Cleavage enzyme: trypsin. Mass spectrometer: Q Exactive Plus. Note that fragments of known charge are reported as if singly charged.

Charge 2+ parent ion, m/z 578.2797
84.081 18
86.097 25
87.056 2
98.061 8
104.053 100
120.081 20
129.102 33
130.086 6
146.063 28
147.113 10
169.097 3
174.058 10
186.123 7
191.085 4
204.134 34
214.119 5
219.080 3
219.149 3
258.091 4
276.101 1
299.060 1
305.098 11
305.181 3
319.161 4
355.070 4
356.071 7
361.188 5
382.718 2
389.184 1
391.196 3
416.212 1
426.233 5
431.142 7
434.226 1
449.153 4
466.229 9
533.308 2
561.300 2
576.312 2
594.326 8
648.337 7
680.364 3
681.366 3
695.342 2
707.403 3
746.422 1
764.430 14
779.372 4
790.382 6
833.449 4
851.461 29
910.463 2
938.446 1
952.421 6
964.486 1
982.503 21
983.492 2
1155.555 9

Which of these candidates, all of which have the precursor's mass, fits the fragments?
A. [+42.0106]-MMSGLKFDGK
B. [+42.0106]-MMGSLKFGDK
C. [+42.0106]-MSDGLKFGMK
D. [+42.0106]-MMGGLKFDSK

The peptide is [+42.0106]-MMSGLKFDGK (A). The number of matched b and y ions is 15 for A, 11 for B, 3 for C and 6 for D.

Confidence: firm, 99%
Explained peaks:
y1: 147.113
y2: 204.134
y3: 319.161
y4: 466.229
y5: 594.326
y6: 707.403
y7: 764.430
y7^2: 382.718
y8: 851.461
y8^2: 426.233
y9: 982.503
b1: 174.058
b2: 305.098
b4: 449.153
b8: 952.421
y1-18: 129.102
y1-17: 130.086
y2-18: 186.123
y5-18: 576.312
y7-18: 746.422
y8-18: 833.449
y9-18: 964.486
b4-18: 431.142
a1: 146.063
precursor: 1155.555
MS-28 internal: 191.085
MS internal: 219.080
MSG-18 internal: 258.091
MSG internal: 276.101
MSGL internal: 389.184
KFD internal: 391.196
K-17 immonium: 84.081
L/I immonium: 86.097
M immonium: 104.053
F immonium: 120.081